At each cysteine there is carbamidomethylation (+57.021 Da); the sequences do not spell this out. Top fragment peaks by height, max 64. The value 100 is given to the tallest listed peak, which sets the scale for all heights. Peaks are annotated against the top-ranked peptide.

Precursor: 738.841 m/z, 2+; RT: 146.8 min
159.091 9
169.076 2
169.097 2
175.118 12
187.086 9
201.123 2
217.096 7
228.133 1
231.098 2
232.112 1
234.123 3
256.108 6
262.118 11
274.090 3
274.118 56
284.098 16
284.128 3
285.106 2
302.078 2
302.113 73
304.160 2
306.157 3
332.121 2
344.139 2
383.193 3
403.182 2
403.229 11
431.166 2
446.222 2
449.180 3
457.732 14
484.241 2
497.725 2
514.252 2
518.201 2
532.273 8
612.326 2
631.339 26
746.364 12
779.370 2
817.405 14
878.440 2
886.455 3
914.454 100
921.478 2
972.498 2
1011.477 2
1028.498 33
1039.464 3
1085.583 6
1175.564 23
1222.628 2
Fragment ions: 175.118 (y1 +R), 304.160 (y2 +E), 403.229 (y3 +V), 532.273 (y4 +E), 631.339 (y5 +V), 746.364 (y6 +D), 817.405 (y7 +A), 914.454 (y8 +P), 457.732 (y8^2), 1028.498 (y9 +N), 1175.564 (y10 +F), 302.113 (b2 +DW), 449.180 (b3 +F), 1011.477 (y9-NH3), 284.098 (b2-H2O), 431.166 (b3-H2O), 274.118 (a2), 169.097 (internal-PA), 234.123 (internal-FN-CO), 262.118 (internal-FN), 383.193 (internal-PADV), 159.091 (W immonium)
Best hit: DWFNPADVEVER (99%)
Mods: none; Formula: C66H93N17O22; Monoisotopic mass: 1475.6681 Da; Cleavages seen: 10 of 11; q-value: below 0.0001; From protein: Leucine--tRNA ligase (leuS, Q9HX33); Species: Pseudomonas aeruginosa

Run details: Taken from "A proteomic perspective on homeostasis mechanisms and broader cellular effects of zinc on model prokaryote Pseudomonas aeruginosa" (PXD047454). The sample comes from Pseudomonas aeruginosa PAO1. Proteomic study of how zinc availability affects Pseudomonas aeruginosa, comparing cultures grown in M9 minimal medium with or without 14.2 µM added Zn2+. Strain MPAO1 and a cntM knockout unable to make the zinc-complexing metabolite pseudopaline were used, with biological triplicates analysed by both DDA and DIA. Sample details: material: cells; medium: M9 minimal medium; time: 16 h (mid-log phase). Digestion enzyme: trypsin. Measurements were performed with Q Exactive as the instrument.